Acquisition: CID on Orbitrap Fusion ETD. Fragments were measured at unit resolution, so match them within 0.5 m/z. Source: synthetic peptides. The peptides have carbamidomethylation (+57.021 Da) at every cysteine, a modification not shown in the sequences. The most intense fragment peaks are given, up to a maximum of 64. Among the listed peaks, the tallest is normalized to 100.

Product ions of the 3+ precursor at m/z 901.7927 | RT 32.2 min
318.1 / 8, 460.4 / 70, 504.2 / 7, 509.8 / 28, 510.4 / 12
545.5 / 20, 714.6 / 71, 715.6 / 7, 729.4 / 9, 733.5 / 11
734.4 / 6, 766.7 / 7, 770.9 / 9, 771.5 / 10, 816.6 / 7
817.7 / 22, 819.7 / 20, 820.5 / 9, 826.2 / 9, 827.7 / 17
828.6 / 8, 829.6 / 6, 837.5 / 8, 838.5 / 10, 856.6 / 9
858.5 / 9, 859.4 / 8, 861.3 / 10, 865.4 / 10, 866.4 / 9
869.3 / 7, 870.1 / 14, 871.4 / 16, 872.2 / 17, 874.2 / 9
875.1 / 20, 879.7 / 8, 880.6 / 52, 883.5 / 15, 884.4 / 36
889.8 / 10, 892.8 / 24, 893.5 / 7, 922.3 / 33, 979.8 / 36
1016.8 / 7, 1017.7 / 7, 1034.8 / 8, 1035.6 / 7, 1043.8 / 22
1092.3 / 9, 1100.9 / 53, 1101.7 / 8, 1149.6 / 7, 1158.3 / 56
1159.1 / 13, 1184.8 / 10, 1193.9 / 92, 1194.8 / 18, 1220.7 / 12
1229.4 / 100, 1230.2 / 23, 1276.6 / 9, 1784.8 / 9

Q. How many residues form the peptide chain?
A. A total of 25 residues.

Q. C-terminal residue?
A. Arginine (R)

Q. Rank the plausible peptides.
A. M[+15.9949]VAADNQDTSNLPQLAVPAPRVSHR
Confidence in the match: 99%
Runners-up: none

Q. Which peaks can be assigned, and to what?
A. b3 (318.1) | y8 2+ (460.4) | b5 (504.2) | y9 2+ (509.8) | y10 2+ (545.5) | y13 2+ (714.6) | b7-NH3 (729.4) | y6-H2O (733.5) | y14 2+ (770.9) | b8 (861.3) | y16 2+ (871.4) | b17 2+ (892.8) | y17 2+ (922.3) | y18 2+ (979.8) | y19 2+ (1043.8) | y20 2+ (1100.9) | y21 2+ (1158.3) | y22-H2O 2+ or y11-H2O (1184.8) | y22 2+ (1193.9) | y23 2+ (1229.4) | b12 (1276.6) | b17 (1784.8)

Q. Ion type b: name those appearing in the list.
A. b3, b5, b8, b12 and b17.

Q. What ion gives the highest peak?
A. m/z 1229.4: y23 2+, the last 23 residues (AADNQDTSNLPQLAVPAPRVSHR), charge 2+.

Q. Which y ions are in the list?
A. y8, y9, y10, y13, y14, y16, y17, y18, y19, y20, y21, y22 and y23.